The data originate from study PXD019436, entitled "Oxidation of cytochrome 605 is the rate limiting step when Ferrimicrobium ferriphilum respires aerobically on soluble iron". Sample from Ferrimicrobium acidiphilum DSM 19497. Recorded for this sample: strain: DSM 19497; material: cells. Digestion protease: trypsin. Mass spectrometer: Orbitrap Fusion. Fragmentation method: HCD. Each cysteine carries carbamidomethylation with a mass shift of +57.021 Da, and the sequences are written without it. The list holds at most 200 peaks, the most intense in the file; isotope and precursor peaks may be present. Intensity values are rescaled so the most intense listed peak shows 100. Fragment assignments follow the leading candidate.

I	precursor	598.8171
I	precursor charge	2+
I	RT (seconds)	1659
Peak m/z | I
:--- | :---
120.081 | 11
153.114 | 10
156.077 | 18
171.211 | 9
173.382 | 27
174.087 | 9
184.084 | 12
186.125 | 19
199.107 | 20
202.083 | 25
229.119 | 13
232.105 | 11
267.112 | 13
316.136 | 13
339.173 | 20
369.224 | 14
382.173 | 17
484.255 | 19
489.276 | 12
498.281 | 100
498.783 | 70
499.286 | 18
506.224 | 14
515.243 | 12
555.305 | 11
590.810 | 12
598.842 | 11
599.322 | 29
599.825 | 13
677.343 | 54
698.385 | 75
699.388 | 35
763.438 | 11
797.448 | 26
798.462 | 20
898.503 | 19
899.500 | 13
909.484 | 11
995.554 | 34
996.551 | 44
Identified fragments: y1 = 156.077 | y4 = 484.255 | y6 = 698.385 | y7 = 797.448 | y8 = 898.503 | y9 = 995.554 | y9^2 = 498.281 | y10^2 = 555.305 | b2 = 202.083 | y2-NH3 = 267.112 | y9-H2O^2 = 489.276 | b4-H2O = 382.173 | a2 = 174.087 | int PT = 199.107 | y9^2 13C = 498.783 | y9^2 13C2 = 499.286 | y6 13C = 699.388 | y8 13C = 899.500
Likeliest peptide: SNPTVTILSQH
P(correct): 0.99
PTMs: none
Mass error: -0.0 ppm
Share of listed intensity explained: 58%
From protein: Bacterial membrane protein YfhO (FEAC_03120, A0A0D8FXK0)
Location: 767-777
Organism: Ferrimicrobium acidiphilum
Peptide ends: one end was not made by the enzyme
Order not shown by the fragments: T6-I7, L8-Q10